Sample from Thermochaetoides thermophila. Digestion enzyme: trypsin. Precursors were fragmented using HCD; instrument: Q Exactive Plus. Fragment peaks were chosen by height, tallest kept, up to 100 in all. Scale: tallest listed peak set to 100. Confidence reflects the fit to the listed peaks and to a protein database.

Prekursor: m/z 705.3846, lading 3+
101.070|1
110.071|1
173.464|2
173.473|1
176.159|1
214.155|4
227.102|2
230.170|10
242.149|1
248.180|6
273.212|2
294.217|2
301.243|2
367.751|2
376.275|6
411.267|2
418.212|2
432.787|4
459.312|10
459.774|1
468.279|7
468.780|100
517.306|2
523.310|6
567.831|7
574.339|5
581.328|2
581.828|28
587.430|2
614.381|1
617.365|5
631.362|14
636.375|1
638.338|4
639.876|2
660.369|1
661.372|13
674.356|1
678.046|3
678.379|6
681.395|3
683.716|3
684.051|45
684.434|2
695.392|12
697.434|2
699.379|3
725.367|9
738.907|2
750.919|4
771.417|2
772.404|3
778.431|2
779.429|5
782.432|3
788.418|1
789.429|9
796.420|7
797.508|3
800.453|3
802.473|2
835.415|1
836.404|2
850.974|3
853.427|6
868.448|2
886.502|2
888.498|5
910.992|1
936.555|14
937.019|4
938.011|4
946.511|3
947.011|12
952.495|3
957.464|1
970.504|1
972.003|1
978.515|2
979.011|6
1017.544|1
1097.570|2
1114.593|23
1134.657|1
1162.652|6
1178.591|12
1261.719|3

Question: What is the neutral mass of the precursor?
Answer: 2113.132 Da, obtained as 3 × (m/z − 1.00728).

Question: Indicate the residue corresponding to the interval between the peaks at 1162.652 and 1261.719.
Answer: The peaks are 99.067 apart, matching valine (V) with residue mass 99.068.

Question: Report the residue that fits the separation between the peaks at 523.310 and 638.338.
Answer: Taking the difference yields 115.028, in agreement with aspartate (D), residue mass 115.027.

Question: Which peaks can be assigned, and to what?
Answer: 376.275 (y1) | 523.310 (y2) | 638.338 (y3) | 725.367 (y4) | 853.427 (y5) | 952.495 (y6) | 1178.591 (y8) | 587.430 (b1) | 294.217 (b1²⁺) | 367.751 (b2²⁺) | 411.267 (b3²⁺) | 936.555 (b4) | 468.780 (b4²⁺) | 517.306 (b5²⁺) | 1162.652 (b6) | 581.828 (b6²⁺) | 1261.719 (b7) | 631.362 (b7²⁺) | 695.392 (b8²⁺) | 738.907 (b9²⁺) | 796.420 (b10²⁺) | 459.312 (y2-CH4SO) | 574.339 (y3-CH4SO) | 661.372 (y4-CH4SO) | 789.429 (y5-CH4SO) | 835.415 (y5-H2O) | 836.404 (y5-NH3) | 418.212 (y5-H2O²⁺) | 888.498 (y6-CH4SO) | 1017.544 (y7-CH4SO) | 1114.593 (y8-CH4SO) | 459.774 (b4-H2O²⁺) | 1134.657 (a6) | 684.051 (p-CH4SO³⁺) | 699.379 (p-H2O³⁺) | 227.102 (internal-PE) | 101.070 (imm. Q) | 230.170 (tag ion)

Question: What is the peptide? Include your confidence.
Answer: [+229.1629]-K[+229.1629]FSDPEVQSDM[+15.9949]K[+229.1629]
Confidence: 99%